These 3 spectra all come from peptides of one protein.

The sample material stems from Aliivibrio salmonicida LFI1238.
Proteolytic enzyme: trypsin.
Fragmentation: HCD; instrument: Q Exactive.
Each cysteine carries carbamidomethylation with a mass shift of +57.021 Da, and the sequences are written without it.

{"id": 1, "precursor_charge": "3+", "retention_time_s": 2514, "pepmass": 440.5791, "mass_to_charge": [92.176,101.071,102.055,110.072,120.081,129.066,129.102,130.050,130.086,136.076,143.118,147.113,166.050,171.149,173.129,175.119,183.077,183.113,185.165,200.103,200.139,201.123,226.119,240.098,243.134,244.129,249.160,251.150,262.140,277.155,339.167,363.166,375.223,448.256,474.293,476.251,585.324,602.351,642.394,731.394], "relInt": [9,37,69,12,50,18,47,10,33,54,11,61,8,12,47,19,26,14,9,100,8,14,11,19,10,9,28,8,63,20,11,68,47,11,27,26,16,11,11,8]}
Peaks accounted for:
  147.113 y1 +K
  262.140 y2 +D
  375.223 y3 +L
  474.293 y4 +V
  602.351 y5 +Q
  731.394 y6 +E
  200.103 b2 +AQ
  363.166 b3 +Y
  476.251 b4 +L
  129.102 y1-H2O
  130.086 y1-NH3
  244.129 y2-H2O
  585.324 y5-NH3
  183.077 b2-NH3
  448.256 a4
  243.134 internal-LE
  249.160 internal-YL-CO
  277.155 internal-YL
  101.071 immonium Q
  102.055 immonium E
  136.076 immonium Y
Best candidate: AQYLLEQVLDK
Confidence: confident
Could also be: none close

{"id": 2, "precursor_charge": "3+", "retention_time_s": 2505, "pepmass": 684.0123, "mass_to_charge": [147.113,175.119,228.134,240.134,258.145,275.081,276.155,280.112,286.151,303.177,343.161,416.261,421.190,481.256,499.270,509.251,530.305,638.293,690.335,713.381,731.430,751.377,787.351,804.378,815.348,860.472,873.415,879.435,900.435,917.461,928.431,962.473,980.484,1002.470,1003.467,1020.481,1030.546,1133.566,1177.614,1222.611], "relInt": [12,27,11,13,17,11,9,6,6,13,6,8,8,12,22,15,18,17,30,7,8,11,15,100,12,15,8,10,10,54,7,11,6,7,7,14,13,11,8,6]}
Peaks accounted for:
  175.119 y1 +R
  303.177 y2 +Q
  416.261 y3 +L
  530.305 y4 +N
  690.335 y5 +C
  804.378 y6 +N
  917.461 y7 +I
  1030.546 y8 +L
  1177.614 y9 +F
  258.145 b2 +EK
  713.381 b6
  873.415 b7 +C
  1020.481 b8 +F
  1133.566 b9 +L
  286.151 y2-NH3
  787.351 y6-NH3
  900.435 y7-NH3
  240.134 b2-H2O
  1002.470 b8-H2O
  228.134 internal-NL
  275.081 internal-NC
  343.161 internal-LDN
  421.190 internal-LCF
  1003.467 b8-H2O isotope
Best candidate: EKLDNLCFLINCNLQR
Confidence: confident
Could also be: none close

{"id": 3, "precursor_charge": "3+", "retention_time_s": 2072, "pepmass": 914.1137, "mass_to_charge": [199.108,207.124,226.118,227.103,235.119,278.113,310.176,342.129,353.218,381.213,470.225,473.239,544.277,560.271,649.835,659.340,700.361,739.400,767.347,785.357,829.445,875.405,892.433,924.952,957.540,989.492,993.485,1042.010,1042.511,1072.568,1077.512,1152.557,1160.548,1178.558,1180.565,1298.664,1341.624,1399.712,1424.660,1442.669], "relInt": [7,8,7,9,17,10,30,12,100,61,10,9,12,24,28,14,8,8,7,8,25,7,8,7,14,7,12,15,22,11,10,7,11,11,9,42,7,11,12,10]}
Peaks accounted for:
  310.176 y2 +YK
  473.239 y3 +Y
  560.271 y4 +S
  659.340 y5 +V
  829.445 y7 +GI
  957.540 y8 +K
  1072.568 y9 +D
  1298.664 y11 +PE
  649.835 y11(2+)
  1399.712 y12 +T
  700.361 y12(2+)
  924.952 y16(2+)
  993.485 y17(2+) +H
  1042.010 y18(2+) +P
  1180.565 y20(2+) +YN
  381.213 b4
  544.277 b5 +Y
  892.433 b8 +NPH
  1077.512 b10 +GQ
  1178.558 b11 +T
  1341.624 b12 +Y
  1442.669 b13 +T
  875.405 b8-NH3
  1160.548 b11-H2O
  1424.660 b13-H2O
  353.218 a4
  199.108 internal-TP
  207.124 internal-PH-CO
  227.103 internal-PE
  235.119 internal-PH
  278.113 internal-YN
  342.129 internal-PED
  470.225 internal-PEDK
  1042.511 y18(2+) isotope
Best candidate: (pyro)-QVGIYNPHGQTYTPEDKGIVSYYK
Confidence: confident
Could also be: none close

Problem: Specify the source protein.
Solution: Pyruvate dehydrogenase E1 component (aceE, B6ELF6).

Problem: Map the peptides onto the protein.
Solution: AQYLLEQVLDK (32-42), EKLDNLCFLINCNLQR (247-262), QVGIYNPHGQTYTPEDKGIVSYYK (535-558).

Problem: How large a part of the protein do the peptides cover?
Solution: Of 887 residues, they cover 51 (6%).